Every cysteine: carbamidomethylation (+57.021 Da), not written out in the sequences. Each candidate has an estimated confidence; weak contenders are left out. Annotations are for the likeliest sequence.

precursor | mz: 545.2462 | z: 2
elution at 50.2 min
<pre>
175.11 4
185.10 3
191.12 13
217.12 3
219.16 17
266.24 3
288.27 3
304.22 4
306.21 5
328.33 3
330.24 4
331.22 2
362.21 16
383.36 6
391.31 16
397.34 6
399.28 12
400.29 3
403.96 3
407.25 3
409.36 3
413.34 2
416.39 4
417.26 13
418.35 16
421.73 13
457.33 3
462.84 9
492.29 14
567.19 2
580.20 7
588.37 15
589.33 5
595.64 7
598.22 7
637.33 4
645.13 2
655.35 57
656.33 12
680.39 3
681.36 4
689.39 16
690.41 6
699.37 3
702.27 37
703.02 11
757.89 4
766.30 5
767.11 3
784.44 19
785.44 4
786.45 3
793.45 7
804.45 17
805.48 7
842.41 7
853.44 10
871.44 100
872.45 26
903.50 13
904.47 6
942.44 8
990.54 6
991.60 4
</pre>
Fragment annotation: 871.44 [y_7]; 655.35 [y_5]; 872.45 [y_7 isotope]; 784.44 [y_6]; 219.16 [b_2]; 391.31 [y_3]; 492.29 [y_4]; 417.26 [b_4-H2O]; 191.12 [a_2]; 656.33 [y_5 isotope]; 853.44 [y_7-H2O]; 462.84 [y_8-H2O++]; 942.44 [y_8]; 580.20 [b_5-H2O]; 598.22 [b_5]; 766.30 [y_6-H2O]; 306.21 [b_3]; 785.44 [y_6 isotope]; 681.36 [b_6-H2O]; 304.22 [y_2]; 175.11 [y_1]; 637.33 [y_5-H2O]; 699.37 [b_6]; 767.11 [y_6-H2O isotope]; 328.33 [y_5++]; 407.25 [a_4]; 288.27 [b_3-H2O]
Top hit: FASEYTSER
Reliability: 99%
Mods: none; Elemental formula: C47H68N12O18; Precursor mass error: +0.4 ppm; Matched intensity: 57%

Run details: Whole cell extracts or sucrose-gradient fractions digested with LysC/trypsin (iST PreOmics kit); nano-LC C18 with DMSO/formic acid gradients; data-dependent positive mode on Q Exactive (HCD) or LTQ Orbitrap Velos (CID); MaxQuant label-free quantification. Conditions of this sample: organism: Bdellovibrio bacteriovorus; material: cells; extract: sucrose gradient top fraction (soluble cytosolic proteins); method: LTQ Orbitrap Velos, CID, 120 min stepped gradient. Digestion protease: trypsin. These are CID spectra. MS2 resolution: low (0.5 m/z tolerance).